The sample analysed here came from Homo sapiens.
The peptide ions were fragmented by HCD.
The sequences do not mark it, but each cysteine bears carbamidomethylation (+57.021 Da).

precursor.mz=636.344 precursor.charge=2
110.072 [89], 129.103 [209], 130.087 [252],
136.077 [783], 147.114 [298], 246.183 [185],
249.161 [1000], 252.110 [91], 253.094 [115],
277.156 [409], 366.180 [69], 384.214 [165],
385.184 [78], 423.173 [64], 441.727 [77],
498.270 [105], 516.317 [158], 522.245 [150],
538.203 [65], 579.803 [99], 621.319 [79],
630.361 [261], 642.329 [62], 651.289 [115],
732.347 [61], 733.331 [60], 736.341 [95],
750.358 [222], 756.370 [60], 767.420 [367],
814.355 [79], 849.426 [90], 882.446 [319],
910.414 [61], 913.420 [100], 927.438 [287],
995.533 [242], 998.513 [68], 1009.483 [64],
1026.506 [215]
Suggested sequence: LYLDHNGNVVK
Match probability: 99%
Calculated mass: 1270.6670 Da
Matched intensity: 85%
Backbone bonds with an ion: 9 of 10
Protein: Inhibin beta E chain (INHBE, P58166)
Protein's organism: Homo sapiens
Precursor neutral mass: 1270.673 Da
Marked peaks:
mz,ion
249.16,a2
136.08,immonium Y
277.16,b2
767.42,y7
882.45,y8
147.11,y1
927.44,b8
630.36,y6
130.09,y1-NH3
995.53,y9
1026.51,b9
129.10,y1-H2O
246.18,y2
384.21,y7^2
516.32,y5
253.09,internal-DH
498.27,y9^2
579.80,y10^2
252.11,internal-HN
110.07,immonium H
385.18,internal-NGNV
441.73,y8^2
366.18,internal-LDH
998.51,a9
1009.48,b9-NH3
423.17,internal-HNGN
642.33,b5
910.41,b8-NH3
756.37,b6